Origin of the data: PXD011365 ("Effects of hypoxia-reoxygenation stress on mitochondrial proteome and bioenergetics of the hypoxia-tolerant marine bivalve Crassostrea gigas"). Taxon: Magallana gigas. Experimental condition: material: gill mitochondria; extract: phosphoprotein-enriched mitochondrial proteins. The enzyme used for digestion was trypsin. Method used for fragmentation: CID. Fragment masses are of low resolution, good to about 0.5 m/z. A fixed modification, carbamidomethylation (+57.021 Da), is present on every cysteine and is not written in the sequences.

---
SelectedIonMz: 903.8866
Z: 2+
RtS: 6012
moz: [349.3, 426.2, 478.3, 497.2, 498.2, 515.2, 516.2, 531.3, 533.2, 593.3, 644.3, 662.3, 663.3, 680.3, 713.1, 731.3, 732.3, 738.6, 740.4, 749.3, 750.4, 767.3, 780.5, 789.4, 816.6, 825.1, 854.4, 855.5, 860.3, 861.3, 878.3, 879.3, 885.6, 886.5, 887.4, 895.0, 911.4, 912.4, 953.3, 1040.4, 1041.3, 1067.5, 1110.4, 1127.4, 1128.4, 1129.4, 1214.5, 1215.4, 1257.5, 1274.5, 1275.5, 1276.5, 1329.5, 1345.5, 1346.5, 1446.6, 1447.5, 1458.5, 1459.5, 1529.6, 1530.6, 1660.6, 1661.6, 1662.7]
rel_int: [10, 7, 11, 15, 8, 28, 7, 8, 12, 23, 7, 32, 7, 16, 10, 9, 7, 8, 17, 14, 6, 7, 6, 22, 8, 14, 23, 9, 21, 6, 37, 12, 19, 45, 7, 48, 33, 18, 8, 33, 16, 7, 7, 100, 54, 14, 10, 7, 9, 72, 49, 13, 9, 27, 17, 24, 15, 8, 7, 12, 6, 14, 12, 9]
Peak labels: y3 +AMK (349.3); y4 +E (478.3); y5 +D (593.3); y6 +F (740.4); y7 +N (854.4); y8 +G (911.4); y9 +E (1040.4); y10 +S (1127.4); y11 +F (1274.5); y12 +A (1345.5); y13 +T (1446.6); y14++ +M (789.4); y15++ +A (825.1); y16++ +A (860.3); b6 (533.2); b7 +F (680.3); b8 +S (767.3); b10 +EG (953.3); b11 +N (1067.5); b12 +F (1214.5); b13 +D (1329.5); b14 +E (1458.5); b15 +A (1529.6); b16 +M (1660.6); y10-NH3 (1110.4); y11-NH3 (1257.5); y14-H2O++ (780.5); b6-H2O (515.2); b7-H2O (662.3); b8-H2O (749.3); b9-H2O (878.3); precursor-H2O++ (895.0); b8-H2O 13C (750.4); y7 13C (855.5); b9-H2O 13C (879.3); y8 13C (912.4); y9 13C (1041.3); y10 13C (1128.4); b12 13C (1215.4); y11 13C (1275.5); y12 13C (1346.5); y13 13C (1447.5); b14 13C (1459.5); b15 13C (1530.6); b16 13C (1661.6)
Best hit: SAAMTAFSEGNFDEAMK
Probability: 99%
PTMs: none | Error: -0.8 ppm | Backbone bonds with an ion: 16 of 16 | Residues whose order the peaks leave open: none